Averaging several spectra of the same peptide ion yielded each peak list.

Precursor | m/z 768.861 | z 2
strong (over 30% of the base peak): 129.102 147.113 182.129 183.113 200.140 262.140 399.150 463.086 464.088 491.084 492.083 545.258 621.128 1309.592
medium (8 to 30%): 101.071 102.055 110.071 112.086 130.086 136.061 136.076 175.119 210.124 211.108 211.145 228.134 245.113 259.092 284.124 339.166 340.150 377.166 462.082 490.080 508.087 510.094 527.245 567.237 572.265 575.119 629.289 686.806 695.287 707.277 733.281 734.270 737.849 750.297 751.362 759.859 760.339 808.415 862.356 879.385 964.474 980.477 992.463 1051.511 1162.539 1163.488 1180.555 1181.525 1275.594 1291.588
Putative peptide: QVEEAGDKLPADDK, carrying a sodium ion in place of a proton (+21.982 Da) at an undetermined site [99%]
Taxon: Escherichia coli
Assignments: a1 (101.071), imm. E (102.055), y1-H2O (129.102), y1-NH3 (130.086), y1 (147.113), a2 (200.140), b2-H2O (210.124), b2-NH3 (211.108), internal LP (211.145), b2 (228.134), y2-NH3 (245.113), internal EE (259.092), y2 (262.140), internal PAD (284.124), b3-H2O (339.166), b3-NH3 (340.150), y3 (377.166), internal PADD (399.150), y5-H2O (527.245), y5 (545.258), b11-NH3(2+) (572.265), b12-H2O(2+) (629.289), b13-H2O(2+) (686.806), b7-H2O (733.281), b7-NH3 (734.270), parent-H2O(2+) (759.859), parent-NH3(2+) (760.339), b8-NH3 (862.356), b8 (879.385), a9 (964.474), y9 (980.477), b9 (992.463), y10 (1051.511), y11-H2O (1162.539), y11 (1180.555), b12 (1275.594), y12-H2O (1291.588), y12 (1309.592)

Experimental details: Sampled organism(s): Escherichia coli. Tandem mass spectra were obtained by HCD.